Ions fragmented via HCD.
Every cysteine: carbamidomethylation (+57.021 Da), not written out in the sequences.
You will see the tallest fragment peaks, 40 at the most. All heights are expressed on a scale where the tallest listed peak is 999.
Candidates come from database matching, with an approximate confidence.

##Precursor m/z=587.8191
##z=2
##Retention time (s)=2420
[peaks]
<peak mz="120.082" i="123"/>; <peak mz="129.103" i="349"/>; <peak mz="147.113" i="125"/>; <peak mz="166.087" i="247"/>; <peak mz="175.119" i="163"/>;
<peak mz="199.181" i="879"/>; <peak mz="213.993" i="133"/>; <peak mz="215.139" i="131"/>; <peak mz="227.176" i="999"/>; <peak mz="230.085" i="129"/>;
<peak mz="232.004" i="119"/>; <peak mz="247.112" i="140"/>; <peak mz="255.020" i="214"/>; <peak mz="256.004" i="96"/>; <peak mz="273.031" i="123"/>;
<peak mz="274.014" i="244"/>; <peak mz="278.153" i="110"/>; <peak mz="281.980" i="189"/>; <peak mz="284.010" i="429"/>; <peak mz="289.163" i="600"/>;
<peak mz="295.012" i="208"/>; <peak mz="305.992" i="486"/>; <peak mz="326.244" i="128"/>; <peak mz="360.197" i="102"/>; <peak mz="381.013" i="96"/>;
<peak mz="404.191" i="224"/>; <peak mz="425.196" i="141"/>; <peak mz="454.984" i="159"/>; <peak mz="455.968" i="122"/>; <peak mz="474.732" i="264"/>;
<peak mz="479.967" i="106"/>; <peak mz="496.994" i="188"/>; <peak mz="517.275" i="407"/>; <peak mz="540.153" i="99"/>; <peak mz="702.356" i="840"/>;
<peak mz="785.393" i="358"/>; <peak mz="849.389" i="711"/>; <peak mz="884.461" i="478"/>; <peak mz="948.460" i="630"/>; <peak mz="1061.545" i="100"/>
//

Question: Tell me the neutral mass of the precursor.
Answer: 1173.624 Da. Working: subtract the proton mass 1.00728 from the m/z, then multiply by 2.

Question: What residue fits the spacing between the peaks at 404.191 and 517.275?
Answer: For a gap of 113.084, the match is leucine or isoleucine (L/I), with residue mass 113.084.

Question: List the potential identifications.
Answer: ILVM[Oxidation]NALDNR (prob. 0.99)

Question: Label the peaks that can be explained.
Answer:
| m/z | ion |
|---|---|
| 175.12 | y1+ |
| 199.18 | a2+ |
| 227.18 | b2+ |
| 247.11 | internal-VM[Oxidation] |
| 289.16 | y2+ |
| 326.24 | b3+ |
| 360.20 | internal-LVM[Oxidation] |
| 404.19 | y3+ |
| 425.20 | y7++ |
| 474.73 | y8++ |
| 517.28 | y4+ |
| 702.36 | y6+ |
| 785.39 | y7-CH4SO+ |
| 849.39 | y7+ |
| 884.46 | y8-CH4SO+ |
| 948.46 | y8+ |
| 1061.55 | y9+ |

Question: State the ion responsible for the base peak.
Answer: m/z 227.176, ion b2+, the first 2 residues (IL), charge 1+.